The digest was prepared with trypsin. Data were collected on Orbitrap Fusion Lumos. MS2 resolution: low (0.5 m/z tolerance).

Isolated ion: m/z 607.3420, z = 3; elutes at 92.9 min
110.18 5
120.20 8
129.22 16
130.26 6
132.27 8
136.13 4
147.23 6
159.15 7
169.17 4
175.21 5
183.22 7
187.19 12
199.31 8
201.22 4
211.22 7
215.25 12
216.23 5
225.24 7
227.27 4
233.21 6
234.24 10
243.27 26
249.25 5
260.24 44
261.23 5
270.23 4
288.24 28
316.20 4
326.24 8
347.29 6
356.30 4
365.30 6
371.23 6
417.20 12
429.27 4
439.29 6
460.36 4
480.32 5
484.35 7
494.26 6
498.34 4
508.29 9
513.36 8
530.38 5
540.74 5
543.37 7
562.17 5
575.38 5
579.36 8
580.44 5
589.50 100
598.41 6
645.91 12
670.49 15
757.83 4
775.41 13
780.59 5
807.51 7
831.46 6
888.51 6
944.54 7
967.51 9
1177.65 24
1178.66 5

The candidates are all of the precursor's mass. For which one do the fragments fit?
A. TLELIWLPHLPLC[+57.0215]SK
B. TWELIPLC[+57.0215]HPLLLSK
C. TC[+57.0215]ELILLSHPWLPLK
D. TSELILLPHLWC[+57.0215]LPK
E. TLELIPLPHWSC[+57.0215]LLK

B, namely TWELIPLC[+57.0215]HPLLLSK. A count of matched b and y ions gives 3 for A, 16 for B, 4 for C, 1 for D and 7 for E.

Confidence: very high
Ion assignments:
110.18	H immonium
129.22	y1-H2O
147.23	y1
159.15	W immonium
234.24	y2
260.24	a2
288.24	b2
347.29	y3
417.20	b3
460.36	y4
484.35	y8^2
530.38	b4
589.50	y10^2
645.91	y11^2
670.49	y6
807.51	y7
967.51	y8
1177.65	y10
1178.66	y10 M+1